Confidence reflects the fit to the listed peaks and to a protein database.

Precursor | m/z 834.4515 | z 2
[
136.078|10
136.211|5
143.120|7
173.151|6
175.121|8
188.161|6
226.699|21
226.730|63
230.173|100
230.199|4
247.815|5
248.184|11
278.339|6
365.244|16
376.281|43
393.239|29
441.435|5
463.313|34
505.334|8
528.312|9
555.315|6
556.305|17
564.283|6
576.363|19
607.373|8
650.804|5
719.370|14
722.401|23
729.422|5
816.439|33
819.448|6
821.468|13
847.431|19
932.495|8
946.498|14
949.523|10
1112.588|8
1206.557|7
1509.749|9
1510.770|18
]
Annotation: 136.078 -> imm. Y, 230.173 -> whole tag, 365.244 -> a1, 376.281 -> y1, 393.239 -> b1, 463.313 -> y2, 528.312 -> a2, 556.305 -> b2, 719.370 -> b3, 722.401 -> y5, 821.468 -> y6, 847.431 -> b4, 932.495 -> y7-NH3, 946.498 -> b5, 949.523 -> y7, 1112.588 -> y8
Candidate: [TMT6plex]-YYYQVGSDSK[TMT6plex] (confidence 0.99)
Mods: a TMT 6/10/11-plex tag on the N-terminus and a TMT 6/10/11-plex tag on K10 | Elemental formula: C71[13C]8H116N14[15N]2O23 | Explained intensity: 57% | Backbone bonds with an ion: 7 of 9 | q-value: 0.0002 | Precursor neutral mass: 1666.888 Da

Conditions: The sample was obtained from Arabidopsis thaliana. Conditions of this sample: material: whole seedlings. The enzyme used for digestion was trypsin. Measured on Q Exactive (HCD).